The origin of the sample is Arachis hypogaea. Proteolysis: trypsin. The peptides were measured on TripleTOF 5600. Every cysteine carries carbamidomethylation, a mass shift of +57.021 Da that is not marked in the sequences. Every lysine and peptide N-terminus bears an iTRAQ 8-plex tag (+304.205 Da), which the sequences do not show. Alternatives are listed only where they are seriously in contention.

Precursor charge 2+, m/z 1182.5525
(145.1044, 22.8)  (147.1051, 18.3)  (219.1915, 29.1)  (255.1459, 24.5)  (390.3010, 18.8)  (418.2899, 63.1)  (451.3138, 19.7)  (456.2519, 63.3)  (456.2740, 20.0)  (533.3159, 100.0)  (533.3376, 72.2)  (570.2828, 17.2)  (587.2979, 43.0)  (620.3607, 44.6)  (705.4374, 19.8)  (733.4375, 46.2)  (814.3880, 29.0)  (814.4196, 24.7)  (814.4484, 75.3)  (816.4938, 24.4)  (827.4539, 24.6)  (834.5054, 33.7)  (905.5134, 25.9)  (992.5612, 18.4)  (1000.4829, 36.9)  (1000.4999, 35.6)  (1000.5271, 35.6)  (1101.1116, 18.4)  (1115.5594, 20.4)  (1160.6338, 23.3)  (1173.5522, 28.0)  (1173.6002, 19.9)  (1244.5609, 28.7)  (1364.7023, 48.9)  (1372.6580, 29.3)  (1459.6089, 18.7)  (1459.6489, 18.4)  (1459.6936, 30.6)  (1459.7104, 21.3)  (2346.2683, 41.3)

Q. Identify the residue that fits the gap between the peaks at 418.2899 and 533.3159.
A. A gap of 115.0260 fits aspartate (D), residue mass 115.0269.

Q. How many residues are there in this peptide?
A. 19 residues long.

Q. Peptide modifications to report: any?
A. None to report.

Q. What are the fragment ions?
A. 456.25: y4+, 587.30: y5+, 814.42: y7+, 1000.48: y9+, 1244.56: y11+, 1459.65: y13+, 418.29: b1+, 533.32: b2+, 620.36: b3+, 733.44: b4+, 905.51: b6+, 992.56: b7+, 1364.70: b10+, 255.15: y2-NH3+, 390.30: a1+, 1173.60: precursor-H2O++

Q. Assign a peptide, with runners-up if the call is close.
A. LDSLTASQEDADNIMPSPR
How sure: confident

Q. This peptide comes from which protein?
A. Peroxidase (Ahy_A10g047994, A0A445B449), residues 149 to 167; number of other genes with the same peptide: 1.

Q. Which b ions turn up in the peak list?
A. b1, b2, b3, b4, b6, b7 and b10.

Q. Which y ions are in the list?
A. y4, y5, y7, y9, y11 and y13.

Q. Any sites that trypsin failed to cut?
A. Count: 0.